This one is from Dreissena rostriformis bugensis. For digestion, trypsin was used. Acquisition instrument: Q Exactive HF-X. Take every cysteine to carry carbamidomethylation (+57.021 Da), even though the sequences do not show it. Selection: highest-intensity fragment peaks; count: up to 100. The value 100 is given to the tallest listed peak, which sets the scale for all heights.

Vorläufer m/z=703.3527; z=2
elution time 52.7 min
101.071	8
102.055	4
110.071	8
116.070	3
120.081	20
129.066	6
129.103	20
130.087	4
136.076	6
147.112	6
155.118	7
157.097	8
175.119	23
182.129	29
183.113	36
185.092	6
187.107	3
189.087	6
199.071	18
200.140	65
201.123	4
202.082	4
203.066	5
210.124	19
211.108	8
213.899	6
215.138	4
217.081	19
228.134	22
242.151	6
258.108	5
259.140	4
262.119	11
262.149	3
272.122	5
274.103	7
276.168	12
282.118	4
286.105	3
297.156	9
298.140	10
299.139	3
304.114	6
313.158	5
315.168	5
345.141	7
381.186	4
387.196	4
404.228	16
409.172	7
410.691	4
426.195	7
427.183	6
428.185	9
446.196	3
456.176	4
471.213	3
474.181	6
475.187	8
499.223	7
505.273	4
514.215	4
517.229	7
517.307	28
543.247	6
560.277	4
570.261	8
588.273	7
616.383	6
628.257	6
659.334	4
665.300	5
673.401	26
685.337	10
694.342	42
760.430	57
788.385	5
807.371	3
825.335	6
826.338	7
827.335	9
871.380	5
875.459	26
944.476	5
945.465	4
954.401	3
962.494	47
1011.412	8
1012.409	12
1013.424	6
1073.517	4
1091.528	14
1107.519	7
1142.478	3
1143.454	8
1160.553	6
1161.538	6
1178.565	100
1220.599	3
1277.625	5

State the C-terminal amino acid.
Arginine [R].

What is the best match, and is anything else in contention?
QVSESDSGVLQTR
How sure: very strong
Also possible: none

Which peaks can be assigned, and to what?
y1 at 175.119, y2 at 276.168, y3 at 404.228, y4 at 517.307, y5 at 616.383, y6 at 673.401, y7 at 760.430, y8 at 875.459, y9 at 962.494, y10 at 1091.528, y11 at 1178.565, y12 at 1277.625, b2 at 228.134, b3 at 315.168, y2-NH3 at 259.140, y3-NH3 at 387.196, y9-H2O at 944.476, y9-NH3 at 945.465, y10-H2O at 1073.517, y11-H2O at 1160.553, y11-NH3 at 1161.538, b2-H2O at 210.124, b2-NH3 at 211.108, b3-H2O at 297.156, b3-NH3 at 298.140, b4-H2O at 426.195, b4-NH3 at 427.183, b5-NH3 at 514.215, b6-H2O at 628.257, b9-H2O at 871.380, a1 at 101.071, a2 at 200.140, parent-H2O++ at 694.342, GV-CO internal at 129.103, GV internal at 157.097, VS internal at 187.107, SE-CO internal at 189.087, SE-H2O internal at 199.071, SD internal at 203.066, SE internal at 217.081, LQ internal at 242.151, SES-H2O internal at 286.105, SES internal at 304.114, immonium E at 102.055